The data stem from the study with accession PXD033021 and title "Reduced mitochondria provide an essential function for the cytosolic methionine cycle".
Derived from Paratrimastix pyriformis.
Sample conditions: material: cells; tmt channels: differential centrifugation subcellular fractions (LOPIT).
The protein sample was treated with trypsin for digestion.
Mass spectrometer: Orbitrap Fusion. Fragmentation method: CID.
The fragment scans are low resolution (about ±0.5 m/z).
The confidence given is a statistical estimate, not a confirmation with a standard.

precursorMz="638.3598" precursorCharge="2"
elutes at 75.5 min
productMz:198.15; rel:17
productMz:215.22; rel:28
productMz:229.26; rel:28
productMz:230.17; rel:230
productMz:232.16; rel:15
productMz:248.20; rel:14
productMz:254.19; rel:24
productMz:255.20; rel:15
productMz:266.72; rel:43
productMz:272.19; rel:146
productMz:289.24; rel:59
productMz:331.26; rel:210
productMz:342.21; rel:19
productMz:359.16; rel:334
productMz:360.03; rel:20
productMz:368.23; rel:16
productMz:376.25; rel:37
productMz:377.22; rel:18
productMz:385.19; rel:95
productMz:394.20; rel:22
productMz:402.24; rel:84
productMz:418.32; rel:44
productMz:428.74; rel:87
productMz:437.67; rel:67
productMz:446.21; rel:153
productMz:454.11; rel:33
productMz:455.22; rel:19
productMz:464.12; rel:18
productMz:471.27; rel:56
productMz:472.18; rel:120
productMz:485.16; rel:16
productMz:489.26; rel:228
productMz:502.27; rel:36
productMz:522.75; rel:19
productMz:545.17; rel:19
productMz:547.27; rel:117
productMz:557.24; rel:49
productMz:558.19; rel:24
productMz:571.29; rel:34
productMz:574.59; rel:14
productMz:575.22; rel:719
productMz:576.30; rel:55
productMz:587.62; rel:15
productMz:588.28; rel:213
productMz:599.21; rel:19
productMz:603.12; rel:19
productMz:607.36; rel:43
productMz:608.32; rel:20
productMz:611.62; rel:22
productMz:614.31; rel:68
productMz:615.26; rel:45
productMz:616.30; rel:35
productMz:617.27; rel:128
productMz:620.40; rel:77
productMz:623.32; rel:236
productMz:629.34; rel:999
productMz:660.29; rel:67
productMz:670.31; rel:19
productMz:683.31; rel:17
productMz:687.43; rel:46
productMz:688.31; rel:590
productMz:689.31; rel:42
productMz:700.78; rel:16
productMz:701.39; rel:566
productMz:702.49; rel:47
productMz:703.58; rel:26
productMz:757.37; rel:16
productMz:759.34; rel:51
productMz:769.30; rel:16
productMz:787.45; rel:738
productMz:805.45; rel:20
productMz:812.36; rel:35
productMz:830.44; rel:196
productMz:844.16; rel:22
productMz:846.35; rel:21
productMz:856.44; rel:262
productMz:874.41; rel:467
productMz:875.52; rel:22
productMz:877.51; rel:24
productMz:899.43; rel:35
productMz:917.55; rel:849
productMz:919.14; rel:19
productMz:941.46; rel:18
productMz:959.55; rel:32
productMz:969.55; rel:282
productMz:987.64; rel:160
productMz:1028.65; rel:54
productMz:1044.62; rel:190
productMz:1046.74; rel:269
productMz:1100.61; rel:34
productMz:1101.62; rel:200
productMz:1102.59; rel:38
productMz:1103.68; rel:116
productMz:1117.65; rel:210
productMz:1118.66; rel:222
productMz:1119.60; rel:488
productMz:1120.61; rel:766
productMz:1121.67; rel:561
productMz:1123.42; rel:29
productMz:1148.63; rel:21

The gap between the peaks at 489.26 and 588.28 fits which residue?
The gap equals 99.02 and corresponds to valine (V), which has a residue mass of 99.07.

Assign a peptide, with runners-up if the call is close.
1) [TMT6plex]-ESEIVSLGGR, 99%

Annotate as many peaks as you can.
629.34 [prec-H2O^2]; 917.55 [y9]; 787.45 [b5]; 575.22 [b3]; 688.31 [b4]; 701.39 [y7]; 874.41 [b6]; 359.16 [b1]; 969.55 [b7-H2O]; 856.44 [b6-H2O]; 489.26 [y5]; 588.28 [y6]; 331.26 [a1]; 1101.62 [b9]; 830.44 [y8]; 1044.62 [b8]; 987.64 [b7]; 446.21 [b2]; 272.19 [y3-NH3]; 472.18 [y5-NH3]; 547.27 [a3]; 385.19 [y4-NH3]; 402.24 [y4]; 660.29 [a4]; 289.24 [y3]; 471.27 [y5-H2O]; 576.30 [b3+i]; 557.24 [b3-H2O]; 702.49 [y7+i]; 418.32 [a2]; 689.31 [b4+i]; 1102.59 [b9+i]; 899.43 [y9-H2O]; 812.36 [y8-H2O]; 571.29 [y6-NH3]; 959.55 [a7]; 875.52 [b6+i]; 360.03 [b1+i]

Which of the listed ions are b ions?
b1, b2, b3, b4, b5, b6, b7, b8 and b9.

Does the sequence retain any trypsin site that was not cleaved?
Missed cleavages: none.

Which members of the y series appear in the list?
y3, y4, y5, y6, y7, y8 and y9.

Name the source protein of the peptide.
Lysine--tRNA ligase (PAPYR_3512, A0ABQ8UMQ7), residues 132 to 141.